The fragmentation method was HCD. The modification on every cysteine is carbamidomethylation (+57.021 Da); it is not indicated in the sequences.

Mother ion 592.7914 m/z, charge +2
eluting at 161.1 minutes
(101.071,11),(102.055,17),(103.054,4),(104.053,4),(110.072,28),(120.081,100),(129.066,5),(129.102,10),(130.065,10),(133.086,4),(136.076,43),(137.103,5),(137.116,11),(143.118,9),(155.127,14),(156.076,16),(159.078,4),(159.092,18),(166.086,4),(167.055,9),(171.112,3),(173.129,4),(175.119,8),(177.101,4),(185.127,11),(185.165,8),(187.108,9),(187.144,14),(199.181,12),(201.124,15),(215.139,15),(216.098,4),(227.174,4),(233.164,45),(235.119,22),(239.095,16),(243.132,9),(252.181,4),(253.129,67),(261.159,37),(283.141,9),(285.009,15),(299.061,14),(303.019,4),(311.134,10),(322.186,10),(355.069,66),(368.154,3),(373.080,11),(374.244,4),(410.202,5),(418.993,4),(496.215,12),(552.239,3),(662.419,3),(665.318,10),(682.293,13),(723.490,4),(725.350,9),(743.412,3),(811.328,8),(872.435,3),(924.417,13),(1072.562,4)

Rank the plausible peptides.
FLLEWGADPH 0.99

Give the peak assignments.
101.071 is internal-GA-CO | 102.055 is E immonium | 110.072 is H immonium | 120.081 is F immonium | 129.066 is internal-GA | 156.076 is y1+ | 159.092 is W immonium | 199.181 is internal-LL-CO | 215.139 is internal-LE-CO | 227.174 is internal-LL | 233.164 is a2+ | 235.119 is y2-H2O+ | 243.132 is internal-LE | 253.129 is y2+ | 261.159 is b2+ | 368.154 is y3+ | 374.244 is b3+ | 496.215 is y5+ | 682.293 is y6+ | 811.328 is y7+ | 924.417 is y8+

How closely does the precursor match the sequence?
The theoretical value, m/z 592.7904, yields a relative error of +1.7 ppm.

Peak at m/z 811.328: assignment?
Assignment for m/z 811.328: y7+, i.e. the last 7 residues (EWGADPH), charge 1+.

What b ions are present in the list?
b2 and b3.

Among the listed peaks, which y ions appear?
y1, y2, y3, y5, y6, y7 and y8.